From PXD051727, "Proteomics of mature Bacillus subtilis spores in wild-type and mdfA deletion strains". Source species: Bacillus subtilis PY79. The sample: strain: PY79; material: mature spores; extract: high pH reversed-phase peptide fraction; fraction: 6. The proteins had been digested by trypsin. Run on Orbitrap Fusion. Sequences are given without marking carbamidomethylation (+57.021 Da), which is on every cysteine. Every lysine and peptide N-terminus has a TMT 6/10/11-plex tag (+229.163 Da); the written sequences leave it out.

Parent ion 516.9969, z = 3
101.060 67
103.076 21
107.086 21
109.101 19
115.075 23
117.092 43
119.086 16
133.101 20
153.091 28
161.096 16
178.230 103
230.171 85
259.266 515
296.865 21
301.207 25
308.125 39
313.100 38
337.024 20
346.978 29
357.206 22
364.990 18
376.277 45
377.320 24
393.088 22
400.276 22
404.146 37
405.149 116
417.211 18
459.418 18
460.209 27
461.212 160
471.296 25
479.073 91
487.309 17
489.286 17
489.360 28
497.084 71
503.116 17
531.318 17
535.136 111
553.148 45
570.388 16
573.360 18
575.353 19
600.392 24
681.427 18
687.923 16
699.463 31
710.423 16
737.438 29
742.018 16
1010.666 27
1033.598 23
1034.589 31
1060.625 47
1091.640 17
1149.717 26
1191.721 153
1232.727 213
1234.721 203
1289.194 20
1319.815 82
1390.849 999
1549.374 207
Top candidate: AVSLVLPELK with a sodium ion in place of a proton (+21.982 Da) (unlocalised), probability 0.40
Interpreted peaks:
- 230.17: cleaved tag
- 301.21: b1
- 376.28: y1
- 400.28: b2
- 487.31: b3
- 489.36: y2
- 575.35: y8++
- 600.39: b4
- 699.46: b5
- 737.44: y4
- 1060.63: b8
- 1149.72: y8